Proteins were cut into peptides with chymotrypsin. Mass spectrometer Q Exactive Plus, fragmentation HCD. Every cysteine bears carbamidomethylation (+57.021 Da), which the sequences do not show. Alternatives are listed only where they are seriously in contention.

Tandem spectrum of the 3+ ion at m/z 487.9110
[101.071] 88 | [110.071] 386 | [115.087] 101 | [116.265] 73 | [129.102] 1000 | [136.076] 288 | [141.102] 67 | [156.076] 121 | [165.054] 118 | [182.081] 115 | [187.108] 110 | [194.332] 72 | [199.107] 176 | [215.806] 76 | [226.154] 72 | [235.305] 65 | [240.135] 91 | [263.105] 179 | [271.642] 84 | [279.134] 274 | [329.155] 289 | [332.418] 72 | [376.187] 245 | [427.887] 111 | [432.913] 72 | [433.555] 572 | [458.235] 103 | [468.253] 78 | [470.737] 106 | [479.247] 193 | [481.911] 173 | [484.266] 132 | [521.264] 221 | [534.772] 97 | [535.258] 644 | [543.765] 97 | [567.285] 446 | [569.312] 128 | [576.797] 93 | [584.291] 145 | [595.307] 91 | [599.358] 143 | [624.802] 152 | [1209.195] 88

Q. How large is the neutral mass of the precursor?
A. Mass (neutral) 1460.711 Da, computed as (m/z − 1.00728) × 3.

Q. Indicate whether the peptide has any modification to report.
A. Modifications to report: none.

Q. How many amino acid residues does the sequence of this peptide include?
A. 13 residues.

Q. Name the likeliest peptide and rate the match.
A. GRDGRSATREPPY (99%)

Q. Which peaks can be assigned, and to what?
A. [(136.076, "immonium Y"), (156.076, "b3-H2O++"), (182.081, "y1+"), (271.642, "b5++"), (279.134, "y2+"), (329.155, "b3+"), (376.187, "y3+"), (458.235, "ATRE internal"), (470.737, "b9-NH3++"), (479.247, "b9++"), (481.911, "precursor-H2O+++"), (534.772, "b10-H2O++"), (535.258, "b10-NH3++"), (543.765, "b10++"), (567.285, "y10++"), (624.802, "y11++")]

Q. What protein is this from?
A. Matrin-3 (MATR3, P43243), residues 159 to 171.

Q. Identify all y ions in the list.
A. y1, y2, y3, y10 and y11.

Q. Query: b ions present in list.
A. b3, b5, b9 and b10.